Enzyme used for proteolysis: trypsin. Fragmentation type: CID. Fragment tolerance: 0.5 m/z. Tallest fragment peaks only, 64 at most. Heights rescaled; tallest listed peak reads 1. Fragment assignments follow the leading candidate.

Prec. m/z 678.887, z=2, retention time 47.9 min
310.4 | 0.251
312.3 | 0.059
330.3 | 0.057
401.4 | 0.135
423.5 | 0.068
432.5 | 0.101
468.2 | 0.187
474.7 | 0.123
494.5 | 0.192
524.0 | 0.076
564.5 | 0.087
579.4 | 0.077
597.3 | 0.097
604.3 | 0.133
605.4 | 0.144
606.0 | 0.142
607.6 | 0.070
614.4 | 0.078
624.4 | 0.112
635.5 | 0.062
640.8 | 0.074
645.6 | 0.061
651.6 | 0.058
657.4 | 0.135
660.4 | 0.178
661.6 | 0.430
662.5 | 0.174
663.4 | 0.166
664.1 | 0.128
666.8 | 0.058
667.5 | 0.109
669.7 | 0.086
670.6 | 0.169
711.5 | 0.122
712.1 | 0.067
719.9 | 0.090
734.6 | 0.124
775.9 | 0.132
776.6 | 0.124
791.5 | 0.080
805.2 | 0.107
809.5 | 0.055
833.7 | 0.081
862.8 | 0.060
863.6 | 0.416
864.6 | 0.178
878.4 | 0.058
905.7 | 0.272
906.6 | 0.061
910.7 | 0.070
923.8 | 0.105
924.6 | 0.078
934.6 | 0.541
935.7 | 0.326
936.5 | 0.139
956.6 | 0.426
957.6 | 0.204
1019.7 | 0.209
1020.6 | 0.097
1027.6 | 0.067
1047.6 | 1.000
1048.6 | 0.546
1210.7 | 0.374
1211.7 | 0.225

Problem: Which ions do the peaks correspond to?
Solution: 494.5 is y4 | 312.3 is y5^2 | 734.6 is b6 | 863.6 is b7 | 432.5 is b7^2 | 934.6 is b8 | 1047.6 is b9 | 1210.7 is b10 | 606.0 is b10^2 | 605.4 is y5-18 | 635.5 is a5 | 1019.7 is a9 | 864.6 is b7+i | 935.7 is b8+i | 1048.6 is b9+i | 1211.7 is b10+i

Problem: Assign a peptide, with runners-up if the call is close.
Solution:
1. RFLFVAEAIYK 99%